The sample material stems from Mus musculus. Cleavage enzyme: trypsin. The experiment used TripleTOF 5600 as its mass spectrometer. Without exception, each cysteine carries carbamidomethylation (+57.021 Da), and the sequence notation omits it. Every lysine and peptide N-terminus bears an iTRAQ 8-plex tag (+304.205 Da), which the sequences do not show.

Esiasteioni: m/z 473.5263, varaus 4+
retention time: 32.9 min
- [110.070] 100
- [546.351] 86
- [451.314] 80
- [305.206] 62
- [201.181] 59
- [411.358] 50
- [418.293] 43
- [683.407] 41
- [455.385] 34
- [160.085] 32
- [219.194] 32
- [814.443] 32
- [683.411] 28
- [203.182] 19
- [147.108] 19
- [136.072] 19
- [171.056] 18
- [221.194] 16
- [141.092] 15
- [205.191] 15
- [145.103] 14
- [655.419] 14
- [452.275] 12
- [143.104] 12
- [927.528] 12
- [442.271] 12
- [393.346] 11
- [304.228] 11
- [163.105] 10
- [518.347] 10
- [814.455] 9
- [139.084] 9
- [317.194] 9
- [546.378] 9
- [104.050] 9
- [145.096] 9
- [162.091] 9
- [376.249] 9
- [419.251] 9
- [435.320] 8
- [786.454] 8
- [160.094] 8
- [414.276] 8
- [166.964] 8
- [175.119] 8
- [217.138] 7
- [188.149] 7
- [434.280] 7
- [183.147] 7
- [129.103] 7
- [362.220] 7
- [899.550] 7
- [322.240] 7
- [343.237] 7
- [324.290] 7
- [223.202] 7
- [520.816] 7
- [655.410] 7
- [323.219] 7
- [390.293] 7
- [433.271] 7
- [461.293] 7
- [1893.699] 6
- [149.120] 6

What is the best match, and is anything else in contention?
1. LQHMILADDVK (0.99)

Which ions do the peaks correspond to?
451.314 = y1, 418.293 = b1, 546.351 = b2, 683.411 = b3, 814.455 = b4, 927.528 = b5, 520.816 = b6++, 434.280 = y1-NH3, 390.293 = a1, 518.347 = a2, 655.419 = a3, 786.454 = a4, 104.050 = immonium M, 110.070 = immonium H

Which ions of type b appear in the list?
b1, b2, b3, b4, b5 and b6.